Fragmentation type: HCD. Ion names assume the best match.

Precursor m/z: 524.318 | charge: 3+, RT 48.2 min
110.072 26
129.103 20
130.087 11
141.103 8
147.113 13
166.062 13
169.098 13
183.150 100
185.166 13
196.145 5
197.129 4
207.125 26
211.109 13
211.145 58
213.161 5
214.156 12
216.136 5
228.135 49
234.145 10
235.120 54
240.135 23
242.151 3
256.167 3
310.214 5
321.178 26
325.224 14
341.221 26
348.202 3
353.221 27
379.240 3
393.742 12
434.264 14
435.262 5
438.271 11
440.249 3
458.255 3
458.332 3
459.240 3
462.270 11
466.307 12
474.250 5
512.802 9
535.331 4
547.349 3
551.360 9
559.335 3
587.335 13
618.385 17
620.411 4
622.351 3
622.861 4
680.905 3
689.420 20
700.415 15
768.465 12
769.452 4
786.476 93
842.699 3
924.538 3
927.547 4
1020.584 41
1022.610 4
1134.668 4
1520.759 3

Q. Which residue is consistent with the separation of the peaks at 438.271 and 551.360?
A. Measured gap 113.089 versus residue mass 113.084: a match to leucine or isoleucine (L/I).

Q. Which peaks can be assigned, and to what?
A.
* 147.11 = y1
* 234.15 = y2
* 321.18 = y3
* 434.26 = y4
* 547.35 = y5
* 618.39 = y6
* 689.42 = y7
* 786.48 = y8
* 393.74 = y8 2+
* 462.27 = y9 2+
* 1020.58 = y10
* 680.91 = y13 2+
* 211.15 = b2
* 310.21 = b3
* 438.27 = b4
* 551.36 = b5
* 512.80 = b10 2+
* 129.10 = y1-H2O
* 130.09 = y1-NH3
* 216.14 = y2-H2O
* 768.47 = y8-H2O
* 769.45 = y8-NH3
* 622.86 = y12-NH3 2+
* 183.15 = a2
* 141.10 = internal PA-CO
* 169.10 = internal PA
* 185.17 = internal LV-CO
* 207.13 = internal PH-CO
* 213.16 = internal LV
* 214.16 = internal QL-CO
* 228.14 = internal VQ
* 235.12 = internal PH
* 240.14 = internal PAA
* 242.15 = internal QL
* 256.17 = internal AAL
* 341.22 = internal LVQ
* 348.20 = internal LPH
* 353.22 = internal PAAL
* 466.31 = internal PAALI
* 474.25 = internal PHPAA
* 587.34 = internal PHPAAL
* 110.07 = immonium H

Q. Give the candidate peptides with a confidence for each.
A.
1. PLVQLPHPAALISSK 0.99

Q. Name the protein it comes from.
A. TBC1 domain family member 25 (TBC1D25, Q3MII6), residues 523 to 537.